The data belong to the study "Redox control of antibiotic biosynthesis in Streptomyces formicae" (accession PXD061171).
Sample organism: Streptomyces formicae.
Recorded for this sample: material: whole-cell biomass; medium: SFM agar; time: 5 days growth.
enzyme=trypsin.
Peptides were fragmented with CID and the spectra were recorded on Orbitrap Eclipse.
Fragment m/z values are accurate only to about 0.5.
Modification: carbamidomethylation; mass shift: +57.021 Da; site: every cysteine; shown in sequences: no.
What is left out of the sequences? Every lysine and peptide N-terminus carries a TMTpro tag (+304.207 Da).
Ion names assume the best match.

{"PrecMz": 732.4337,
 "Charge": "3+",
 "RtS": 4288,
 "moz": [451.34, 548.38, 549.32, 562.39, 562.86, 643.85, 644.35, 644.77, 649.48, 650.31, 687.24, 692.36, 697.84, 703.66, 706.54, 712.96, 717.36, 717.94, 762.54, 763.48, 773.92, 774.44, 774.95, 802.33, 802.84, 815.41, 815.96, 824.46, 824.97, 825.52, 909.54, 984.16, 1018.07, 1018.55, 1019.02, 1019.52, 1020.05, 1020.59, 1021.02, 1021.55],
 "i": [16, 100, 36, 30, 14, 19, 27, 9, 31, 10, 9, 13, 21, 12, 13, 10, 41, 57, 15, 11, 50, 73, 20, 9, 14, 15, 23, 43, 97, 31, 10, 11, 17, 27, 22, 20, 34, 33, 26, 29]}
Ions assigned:
mz,ion
451.34,y_1
548.38,y_2
649.48,y_3
762.54,y_4
909.54,y_5
562.39,b_5^2
644.35,b_6^2
717.36,b_7^2
774.44,b_8^2
824.46,b_9^2
549.32,y_2+i
650.31,y_3+i
Best match: EKGAEYFLTPK (99%)
PTMs: only the fixed ones; Elemental formula: C84[13C]21H166N16[15N]6O27; Error: -1.2 ppm; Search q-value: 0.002; Source protein: endopeptidase La (KY5_5324, A0A291QFF9); Residues: 298-308; Neutral mass: 2194.279 Da; Residues whose order the peaks leave open: E1-E5